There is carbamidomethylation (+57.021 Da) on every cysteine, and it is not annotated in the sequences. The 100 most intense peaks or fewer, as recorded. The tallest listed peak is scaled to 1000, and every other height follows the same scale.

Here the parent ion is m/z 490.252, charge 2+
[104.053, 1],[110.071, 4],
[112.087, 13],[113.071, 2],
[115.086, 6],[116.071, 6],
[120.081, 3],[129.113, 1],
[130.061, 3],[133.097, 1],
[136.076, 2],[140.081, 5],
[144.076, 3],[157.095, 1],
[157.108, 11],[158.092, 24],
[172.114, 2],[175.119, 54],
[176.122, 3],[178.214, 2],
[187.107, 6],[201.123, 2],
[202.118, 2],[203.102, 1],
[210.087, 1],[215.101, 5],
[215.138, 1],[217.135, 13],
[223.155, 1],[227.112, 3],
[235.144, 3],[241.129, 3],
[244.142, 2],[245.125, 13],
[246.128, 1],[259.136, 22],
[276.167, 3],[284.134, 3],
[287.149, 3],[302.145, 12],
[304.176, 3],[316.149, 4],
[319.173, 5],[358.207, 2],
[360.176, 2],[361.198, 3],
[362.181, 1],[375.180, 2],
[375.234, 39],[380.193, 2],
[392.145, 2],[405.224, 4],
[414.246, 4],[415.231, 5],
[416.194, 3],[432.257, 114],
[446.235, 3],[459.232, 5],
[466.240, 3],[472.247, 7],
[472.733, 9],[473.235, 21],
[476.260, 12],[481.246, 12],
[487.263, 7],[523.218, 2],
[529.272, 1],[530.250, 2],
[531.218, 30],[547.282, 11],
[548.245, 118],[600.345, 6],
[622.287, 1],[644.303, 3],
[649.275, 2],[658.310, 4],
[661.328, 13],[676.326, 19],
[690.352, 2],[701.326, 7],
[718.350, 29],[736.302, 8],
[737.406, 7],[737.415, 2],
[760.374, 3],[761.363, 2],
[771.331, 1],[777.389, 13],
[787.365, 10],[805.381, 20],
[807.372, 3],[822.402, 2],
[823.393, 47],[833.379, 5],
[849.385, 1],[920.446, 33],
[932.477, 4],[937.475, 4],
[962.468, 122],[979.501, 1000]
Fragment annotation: b4 548.25, y4 432.26, y1 175.12, y7 823.39, b4-NH3 531.22, b6 718.35, y1-NH3 158.09, b7 805.38, y6 676.33, a7 777.39, imm(R-NH3) 112.09, b5 661.33, y2-NH3 245.13, y3-NH3 302.15, parent-H2O^2 481.25, y5 547.28, y1-H2O 157.11, b7-H2O 787.37, b6-NH3 701.33, y4-NH3 415.23, y3 319.17, a3 405.22, y4-H2O 414.25, y6-H2O 658.31, y1 isotope 176.12, b5-NH3 644.30, b2-NH3 287.15, b2 304.18, b3-NH3 416.19, imm(F) 120.08, y2-H2O 244.14, int. FED 392.15, a6 690.35, a1 129.11, y2-NH3 isotope 246.13, y5-H2O 529.27
Peptide matches:
* RFEDLGSR (very high)
Chemical formula: C41H66N14O14 | Monoisotopic mass: 978.4883 Da | Explained intensity: 30% | Precursor neutral mass: 978.489 Da

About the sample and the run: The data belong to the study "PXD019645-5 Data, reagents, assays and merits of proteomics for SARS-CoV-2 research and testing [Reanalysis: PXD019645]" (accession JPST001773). Proteins were proteolysed with trypsin. These spectra were measured on Orbitrap Fusion Lumos.